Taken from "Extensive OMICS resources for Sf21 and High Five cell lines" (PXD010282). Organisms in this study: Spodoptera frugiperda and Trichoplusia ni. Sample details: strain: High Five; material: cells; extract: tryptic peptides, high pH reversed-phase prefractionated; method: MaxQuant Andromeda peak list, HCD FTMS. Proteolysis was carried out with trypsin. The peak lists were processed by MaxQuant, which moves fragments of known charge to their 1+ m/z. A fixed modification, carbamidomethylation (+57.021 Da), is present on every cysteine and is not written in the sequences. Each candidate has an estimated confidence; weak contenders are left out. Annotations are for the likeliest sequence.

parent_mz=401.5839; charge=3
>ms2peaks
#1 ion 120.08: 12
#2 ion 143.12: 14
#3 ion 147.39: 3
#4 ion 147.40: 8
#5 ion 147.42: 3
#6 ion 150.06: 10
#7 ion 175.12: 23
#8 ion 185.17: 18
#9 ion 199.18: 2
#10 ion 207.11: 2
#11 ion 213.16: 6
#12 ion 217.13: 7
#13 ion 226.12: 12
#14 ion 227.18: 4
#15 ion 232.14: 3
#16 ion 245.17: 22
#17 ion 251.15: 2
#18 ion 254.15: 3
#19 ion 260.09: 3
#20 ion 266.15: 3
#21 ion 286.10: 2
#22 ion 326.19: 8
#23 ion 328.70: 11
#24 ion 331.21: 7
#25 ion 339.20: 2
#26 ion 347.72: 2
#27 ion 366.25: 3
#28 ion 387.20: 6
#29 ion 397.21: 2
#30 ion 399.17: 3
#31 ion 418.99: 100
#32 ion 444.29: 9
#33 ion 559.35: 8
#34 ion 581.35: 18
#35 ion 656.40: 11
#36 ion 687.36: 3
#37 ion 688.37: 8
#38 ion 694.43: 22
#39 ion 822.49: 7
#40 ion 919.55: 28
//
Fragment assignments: 175.12 [y1] | 232.14 [y2] | 331.21 [y3] | 444.29 [y4] | 581.35 [y5] | 694.43 [y6] | 347.72 [y6²⁺] | 822.49 [y7] | 919.55 [y8] | 213.16 [b2] | 185.17 [a2] | 339.20 [internal-PQL]
Putative peptide: LVAPQLHIVGR
Certainty: confident, 99%
Molecular formula: C55H95N17O13 | Theoretical neutral mass: 1201.7295 Da | Mass error: +0.3 ppm | Bond coverage: 9 of 10 | Species: Trichoplusia ni | Observed mass: 1201.730 Da